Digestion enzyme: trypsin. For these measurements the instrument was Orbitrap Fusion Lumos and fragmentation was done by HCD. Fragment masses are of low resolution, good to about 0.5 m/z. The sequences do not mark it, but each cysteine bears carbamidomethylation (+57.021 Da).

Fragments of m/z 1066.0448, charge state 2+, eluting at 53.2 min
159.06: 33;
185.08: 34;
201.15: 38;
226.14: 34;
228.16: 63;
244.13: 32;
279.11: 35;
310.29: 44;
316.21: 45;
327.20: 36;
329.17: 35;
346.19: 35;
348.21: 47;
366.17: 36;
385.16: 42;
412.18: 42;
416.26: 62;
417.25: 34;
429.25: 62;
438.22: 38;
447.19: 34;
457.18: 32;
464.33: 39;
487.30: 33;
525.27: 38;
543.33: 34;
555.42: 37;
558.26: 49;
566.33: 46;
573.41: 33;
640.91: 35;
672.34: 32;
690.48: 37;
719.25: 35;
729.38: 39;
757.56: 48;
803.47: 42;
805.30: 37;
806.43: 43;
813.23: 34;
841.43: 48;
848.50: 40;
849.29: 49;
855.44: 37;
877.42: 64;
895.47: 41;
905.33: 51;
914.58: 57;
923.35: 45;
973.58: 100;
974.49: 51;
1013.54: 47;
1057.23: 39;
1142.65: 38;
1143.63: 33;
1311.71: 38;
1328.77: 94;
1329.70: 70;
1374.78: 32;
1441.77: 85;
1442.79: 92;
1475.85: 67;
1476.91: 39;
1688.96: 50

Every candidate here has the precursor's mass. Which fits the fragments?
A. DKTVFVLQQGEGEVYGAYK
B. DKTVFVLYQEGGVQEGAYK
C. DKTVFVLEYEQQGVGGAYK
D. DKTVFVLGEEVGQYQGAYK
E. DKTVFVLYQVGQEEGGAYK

Result: D, DKTVFVLGEEVGQYQGAYK.

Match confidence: 99%
Peak annotations: 1328.77 [y12] | 1442.79 [y13 isotope] | 1441.77 [y13] | 1329.70 [y12 isotope] | 914.58 [y8] | 1013.54 [y9] | 566.33 [y5] | 310.29 [y2] | 803.47 [b7] | 1057.23 [p-H2O(2+)] | 729.38 [y6] | 1142.65 [y10] | 438.22 [y4] | 690.48 [b6] | 573.41 [b5-H2O] | 1143.63 [y10 isotope] | 244.13 [b2]